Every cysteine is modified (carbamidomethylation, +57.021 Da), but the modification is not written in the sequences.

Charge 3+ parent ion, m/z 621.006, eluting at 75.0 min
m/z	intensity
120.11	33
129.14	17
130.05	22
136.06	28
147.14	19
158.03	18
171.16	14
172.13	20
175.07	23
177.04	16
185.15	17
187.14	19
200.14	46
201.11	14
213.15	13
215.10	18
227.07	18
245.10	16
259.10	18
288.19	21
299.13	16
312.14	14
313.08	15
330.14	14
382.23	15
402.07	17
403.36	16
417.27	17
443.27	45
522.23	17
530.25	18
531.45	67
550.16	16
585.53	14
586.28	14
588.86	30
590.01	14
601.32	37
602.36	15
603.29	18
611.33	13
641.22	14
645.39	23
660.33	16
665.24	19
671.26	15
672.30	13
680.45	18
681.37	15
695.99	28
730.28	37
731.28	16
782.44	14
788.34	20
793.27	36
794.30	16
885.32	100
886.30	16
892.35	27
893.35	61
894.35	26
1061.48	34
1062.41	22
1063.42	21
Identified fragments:
147.14: y(1)
1061.48: y(9)
531.45: y(9)++
588.86: y(10)++
645.39: y(11)++
695.99: y(12)++
259.10: b(2)
129.14: y(1)-H2O
782.44: b(7)-H2O
330.14: a(3)
130.05: y(1)-NH3 or b(2)++
120.11: imm. F
1062.41: y(9) isotope
Sequence: EEVLTLDPTNFDKIVK, highly likely, 90%
Modifications: none
Formula: C84H137N19O28
Share of listed intensity explained: 23%
Bond coverage: 6 of 15
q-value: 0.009
Protein: protein disulfide-isomerase (A0A913Y074)
Precursor neutral mass: 1859.996 Da
Order not fixed by the main ion series: V3-L4, P8-V15

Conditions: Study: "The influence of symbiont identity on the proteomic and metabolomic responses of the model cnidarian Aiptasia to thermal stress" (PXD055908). Species sampled: Exaiptasia diaphana. Recorded for this sample: material: host tissue fraction (symbionts removed). Digestion enzyme: trypsin. The instrument in this experiment was Orbitrap Fusion Lumos; ions were fragmented by HCD. Fragments were measured at unit resolution, so match them within 0.5 m/z.